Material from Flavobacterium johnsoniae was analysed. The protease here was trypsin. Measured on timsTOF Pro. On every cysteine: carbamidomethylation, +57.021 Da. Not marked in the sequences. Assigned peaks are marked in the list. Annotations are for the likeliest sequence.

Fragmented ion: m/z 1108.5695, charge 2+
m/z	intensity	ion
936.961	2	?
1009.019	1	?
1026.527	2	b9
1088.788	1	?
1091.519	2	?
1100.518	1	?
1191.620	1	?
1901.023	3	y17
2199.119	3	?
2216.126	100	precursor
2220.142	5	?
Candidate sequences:
1. EADFITLHVPAQDGYIIGEK 0.60